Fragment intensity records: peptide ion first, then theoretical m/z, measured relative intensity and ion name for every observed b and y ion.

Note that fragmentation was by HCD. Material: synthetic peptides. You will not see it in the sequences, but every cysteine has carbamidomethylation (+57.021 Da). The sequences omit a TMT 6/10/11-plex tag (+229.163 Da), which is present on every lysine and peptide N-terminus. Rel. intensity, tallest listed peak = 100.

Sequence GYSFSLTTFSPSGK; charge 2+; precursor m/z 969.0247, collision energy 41
287.192	51	b1
376.276	33	y1
433.297	32	y2
450.255	49	b2
520.329	14	y3
537.287	64	b3
617.382	100	y4
684.355	51	b4
704.414	46	y5
744.401	7	y12++
771.387	80	b5
851.482	17	y6
884.472	35	b6
952.530	13	y7
985.519	27	b7
1053.578	11	y8
1086.567	14	b8
1166.662	4	y9
1233.635	4	b9
1253.694	3	y10
1320.667	4	b10

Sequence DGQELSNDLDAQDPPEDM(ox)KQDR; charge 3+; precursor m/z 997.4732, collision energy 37
175.119	42	y1
290.146	3	y2
345.197	22	b1
388.235	6	y4++
402.219	8	b2
418.204	3	y3
461.753	14	y5++
519.266	3	y6++
530.277	25	b3
632.314	14	y8++
659.320	67	b4
680.840	100	y9++
772.404	44	b5
775.462	3	y4
859.436	19	b6
922.498	3	y5
973.479	17	b7
1088.506	50	b8
1201.590	11	b9
1263.620	3	y8
1316.617	31	b10
1360.673	8	y9
1387.654	8	b11
1515.712	6	b12
1630.739	31	b13

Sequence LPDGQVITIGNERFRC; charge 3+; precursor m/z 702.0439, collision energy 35
319.663	17	y4++
343.254	100	b1
555.334	33	b3
612.355	8	b4
740.414	67	b5
775.399	67	y13++
839.482	42	b6
881.439	58	y15++

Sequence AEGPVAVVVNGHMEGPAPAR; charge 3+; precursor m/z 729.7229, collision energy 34
175.119	13	y1
301.207	5	b1
343.209	16	y3
414.246	2	y4
430.250	11	b2
483.235	22	y9++
487.271	23	b3
511.299	14	y5
511.745	10	y10++
568.320	49	y6
568.767	13	y11++
584.324	2	b4
618.301	14	y12++
667.835	8	y13++
680.383	18	b12++
683.393	40	b5
697.363	40	y7
717.370	2	y14++
745.903	8	b13++
752.888	1	y15++
754.430	100	b6
802.422	2	y16++
810.424	11	b14++
828.403	43	y8
838.935	6	b15++
853.498	69	b7
887.461	1	b16++
922.980	4	b17++
952.567	30	b8
965.462	13	y9
1007.025	2	b19++
1022.484	23	y10
1051.635	10	b9
1136.527	40	y11
1165.678	7	b10
1222.699	10	b11
1235.595	25	y12
1334.663	11	y13
1433.732	2	y14
1504.769	1	y15

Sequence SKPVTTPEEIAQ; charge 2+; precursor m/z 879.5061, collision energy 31
147.076	10	y1
218.114	11	y2
317.202	2	b1
331.198	2	y3
536.842	18	b6++
649.890	18	b8++
674.460	9	b2
686.336	5	y6
714.411	100	b9++
770.953	48	b10++
806.472	31	b11++
870.581	4	b4
971.629	6	b5
1072.677	15	b6
1298.772	2	b8
1427.815	6	b9
1540.899	3	b10
1611.936	1	b11

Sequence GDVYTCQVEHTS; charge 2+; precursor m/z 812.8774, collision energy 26
344.156	30	y3
402.219	10	b2
473.199	13	y4
501.287	5	b3
664.350	12	b4
709.832	87	b10++
760.356	100	b11++
765.398	12	b5
925.429	10	b6
1053.487	32	b7
1152.556	47	b8
1223.536	7	y10
1281.598	97	b9

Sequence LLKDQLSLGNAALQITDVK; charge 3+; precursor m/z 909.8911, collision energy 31
343.254	7	b1
376.276	27	y1
407.302	3	b3++
456.338	3	b2
464.815	34	b4++
466.784	1	y6++
475.344	41	y2
528.845	11	b5++
585.387	16	b6++
590.371	20	y3
628.903	26	b7++
685.445	21	b8++
691.419	65	y4
713.955	16	b9++
770.977	49	b10++
804.503	44	y5
806.495	80	b11++
813.596	2	b3
842.014	100	b12++
898.556	59	b13++
900.525	2	y15++
928.623	7	b4
932.561	37	y6
962.585	54	b14++
1019.127	17	b15++
1045.646	25	y7
1056.682	3	b5
1069.651	4	b16++
1116.683	17	y8
1127.165	12	b17++
1136.667	2	y17++
1169.766	5	b6
1176.699	4	b18++
1187.720	6	y9
1193.209	3	y18++
1256.798	4	b7
1301.763	3	y10
1358.784	8	y11
1369.882	3	b8
1426.903	3	b9
1471.868	2	y12
1540.946	2	b10
1558.900	3	y13
1611.983	2	b11
1683.021	3	b12
1796.105	2	b13
1800.043	2	y15

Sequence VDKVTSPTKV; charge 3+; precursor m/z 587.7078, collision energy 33
329.239	20	b1
401.265	30	b3++
444.266	50	b2
450.800	50	b4++
501.323	70	b5++
544.839	90	b6++
576.392	10	y3
659.429	100	y8++
673.445	70	y4
716.942	30	y9++
760.477	30	y5
861.524	20	y6

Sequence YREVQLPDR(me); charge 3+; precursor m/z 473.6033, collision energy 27
189.135	100	y1
201.111	4	y3++
275.171	12	b2++
304.162	3	y2
339.692	9	b3++
389.226	6	b4++
401.214	46	y3
453.256	20	b5++
509.798	12	b6++
514.298	20	y4
615.838	98	b8++
642.357	11	y5
741.425	4	y6
870.468	5	y7

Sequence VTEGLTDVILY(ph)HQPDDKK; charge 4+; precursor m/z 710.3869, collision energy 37
329.239	16	b1
367.270	28	y2++
376.276	40	y1
424.784	21	y3++
430.286	7	b2
523.601	4	y8+++
530.824	100	y5++
559.329	19	b3
594.853	13	y6++
598.990	6	y10+++
616.350	54	b4
663.383	18	y7++
729.434	27	b5
733.534	14	y2
784.897	8	y8++
830.482	5	b6
841.439	6	y9++
848.561	7	y3
945.509	79	b7
947.516	13	y11++
1044.578	30	b8
1060.640	25	y5
1157.661	11	b9

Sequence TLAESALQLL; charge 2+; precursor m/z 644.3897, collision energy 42
132.102	11	y1
245.186	13	y2
331.218	18	b1
444.302	31	b2
515.339	43	b3
644.382	52	b4
731.414	84	b5
773.440	1	y7
802.451	100	b6
915.535	21	b7
1043.593	5	b8

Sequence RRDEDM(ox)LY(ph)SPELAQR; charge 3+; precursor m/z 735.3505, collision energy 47
175.119	100	y1
271.690	31	b2++
303.178	17	y2
329.203	29	b3++
374.215	24	y3
386.271	16	b1
393.725	29	b4++
451.238	81	b5++
487.299	57	y4
524.756	5	b6++
542.372	5	b2
581.298	4	b7++
713.394	50	y6
746.329	3	b9++
800.426	24	y7
901.469	3	b5
1043.456	6	y8
1156.540	4	y9

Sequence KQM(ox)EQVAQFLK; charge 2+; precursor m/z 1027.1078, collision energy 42
376.276	100	y1
489.360	50	y2
560.315	6	b5++
587.428	80	b1
609.849	6	b6++
636.428	38	y3
645.368	5	b7++
709.397	4	b8++
715.487	41	b2
764.487	20	y4
835.524	31	y5
934.592	7	y6
1062.651	8	y7
1119.623	4	b5
1191.693	4	y8